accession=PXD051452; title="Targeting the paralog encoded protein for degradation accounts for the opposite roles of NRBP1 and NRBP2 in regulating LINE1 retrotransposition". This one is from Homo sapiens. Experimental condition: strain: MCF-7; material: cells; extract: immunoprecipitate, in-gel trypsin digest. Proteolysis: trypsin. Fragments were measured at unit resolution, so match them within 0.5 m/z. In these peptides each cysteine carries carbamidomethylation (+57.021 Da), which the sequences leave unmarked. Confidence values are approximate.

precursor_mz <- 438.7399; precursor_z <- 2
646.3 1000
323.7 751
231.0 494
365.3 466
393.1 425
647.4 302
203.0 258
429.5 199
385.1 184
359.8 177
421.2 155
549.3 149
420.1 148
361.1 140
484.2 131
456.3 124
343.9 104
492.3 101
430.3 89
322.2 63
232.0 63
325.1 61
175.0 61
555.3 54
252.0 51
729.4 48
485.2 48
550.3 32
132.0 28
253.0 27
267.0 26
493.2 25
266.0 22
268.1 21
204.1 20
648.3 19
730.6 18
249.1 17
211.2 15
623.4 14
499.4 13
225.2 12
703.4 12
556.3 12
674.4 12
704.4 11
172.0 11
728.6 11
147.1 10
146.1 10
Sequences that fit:
1. [+26.0157]-FGPGVAFR (confidence 0.70)
2. another sequence or form (confidence 0.30)
Measured neutral mass: 875.465 Da
Marked peaks:
646.3 1000 <y6>
323.7 751 <y6 2+>
231.0 494 <b2>
365.3 466 <?>
393.1 425 <y3>
647.4 302 <y6 isotope>
203.0 258 <a2>
429.5 199 <precursor-H2O 2+>
385.1 184 <b4>
359.8 177 <?>
421.2 155 <?>
549.3 149 <y5>
420.1 148 <?>
361.1 140 <?>
484.2 131 <b5>
456.3 124 <?>
343.9 104 <?>
492.3 101 <y4>
430.3 89 <?>
322.2 63 <y2>
232.0 63 <?>
325.1 61 <?>
175.0 61 <y1>
555.3 54 <b6>
252.0 51 <?>
729.4 48 <?>
485.2 48 <b5 isotope>
550.3 32 <y5 isotope>
132.0 28 <?>
253.0 27 <?>
267.0 26 <?>
493.2 25 <y4 isotope>
266.0 22 <?>
268.1 21 <?>
204.1 20 <?>
648.3 19 <?>
730.6 18 <?>
249.1 17 <?>
211.2 15 <?>
623.4 14 <?>
499.4 13 <?>
225.2 12 <?>
703.4 12 <?>
556.3 12 <b6 isotope>
674.4 12 <?>
704.4 11 <?>
172.0 11 <?>
728.6 11 <?>
147.1 10 <?>
146.1 10 <?>